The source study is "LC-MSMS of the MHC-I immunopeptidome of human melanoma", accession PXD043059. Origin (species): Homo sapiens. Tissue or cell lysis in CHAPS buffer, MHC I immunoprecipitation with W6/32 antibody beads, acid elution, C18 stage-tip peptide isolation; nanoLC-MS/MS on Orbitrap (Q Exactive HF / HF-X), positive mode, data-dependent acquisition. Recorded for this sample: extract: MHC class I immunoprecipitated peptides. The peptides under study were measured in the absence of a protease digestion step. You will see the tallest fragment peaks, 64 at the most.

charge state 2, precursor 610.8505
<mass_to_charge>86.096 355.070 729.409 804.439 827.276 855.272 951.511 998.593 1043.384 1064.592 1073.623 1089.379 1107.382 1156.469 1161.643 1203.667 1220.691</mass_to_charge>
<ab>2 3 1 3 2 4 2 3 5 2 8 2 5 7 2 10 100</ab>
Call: RLFPASGLRGF (90%)
Modified residues: none
Monoisotopic mass: 1219.6826 Da
Precursor mass error: +3.2 ppm
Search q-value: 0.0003
Source protein: Mpv17-like protein 2 (MPV17L2, Q567V2)
Location: 85-95
Species: Homo sapiens
Neutral mass: 1219.686 Da
Order not fixed by the main ion series: P4-G7, L8-R9, G10-F11
Interpreted peaks: imm. L/I = 86.096 | b7 = 729.409 | y8 = 804.439 | y9 = 951.511 | b9 = 998.593 | y10 = 1064.592 | precursor = 1220.691